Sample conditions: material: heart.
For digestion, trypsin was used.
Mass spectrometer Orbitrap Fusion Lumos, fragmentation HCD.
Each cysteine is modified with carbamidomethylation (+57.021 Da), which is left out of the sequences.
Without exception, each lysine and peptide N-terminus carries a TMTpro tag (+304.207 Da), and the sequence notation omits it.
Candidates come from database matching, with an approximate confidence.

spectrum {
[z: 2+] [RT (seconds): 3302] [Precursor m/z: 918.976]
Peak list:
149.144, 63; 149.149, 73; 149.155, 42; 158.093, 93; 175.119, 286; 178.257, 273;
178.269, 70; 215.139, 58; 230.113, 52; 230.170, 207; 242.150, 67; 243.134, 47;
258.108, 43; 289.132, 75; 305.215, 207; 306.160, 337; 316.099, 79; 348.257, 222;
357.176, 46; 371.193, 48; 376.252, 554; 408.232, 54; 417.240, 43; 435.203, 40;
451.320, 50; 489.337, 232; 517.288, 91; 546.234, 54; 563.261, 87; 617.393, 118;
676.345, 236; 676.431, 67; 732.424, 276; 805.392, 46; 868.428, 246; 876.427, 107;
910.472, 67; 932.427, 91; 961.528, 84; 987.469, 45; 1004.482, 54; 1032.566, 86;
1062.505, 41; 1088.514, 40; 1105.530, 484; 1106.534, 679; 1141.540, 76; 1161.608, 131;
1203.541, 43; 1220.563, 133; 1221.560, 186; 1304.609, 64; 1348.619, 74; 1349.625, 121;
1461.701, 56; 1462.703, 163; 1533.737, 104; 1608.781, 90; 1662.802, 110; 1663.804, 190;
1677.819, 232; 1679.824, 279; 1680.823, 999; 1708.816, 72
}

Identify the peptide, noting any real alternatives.
ALQDTQAEIQEMR
Estimated confidence: 99%

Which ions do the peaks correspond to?
  175.119 y1
  306.160 y2
  435.203 y3
  563.261 y4
  676.345 y5
  805.392 y6
  876.427 y7
  1004.482 y8
  1105.530 y9
  1220.563 y10
  1348.619 y11
  1461.701 y12
  376.252 b1
  489.337 b2
  617.393 b3
  732.424 b4
  961.528 b6
  1032.566 b7
  1161.608 b8
  158.093 y1-17
  289.132 y2-17
  546.234 y4-17
  1088.514 y9-17
  1203.541 y10-17
  348.257 a1
  910.472 p-17(2+)
  215.139 internal EI-28
  230.113 internal TQ
  242.150 internal LQ
  243.134 internal EI
  258.108 internal QE
  357.176 internal LQD
  371.193 internal EIQ
  305.215 intact tag
  1221.560 y10 iso1
  1349.625 y11 iso1

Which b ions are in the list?
b1, b2, b3, b4, b6, b7 and b8.

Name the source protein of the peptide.
Syncoilin (Sync, Q9EPM5), residues 349 to 361.

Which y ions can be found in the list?
y1, y2, y3, y4, y5, y6, y7, y8, y9, y10, y11 and y12.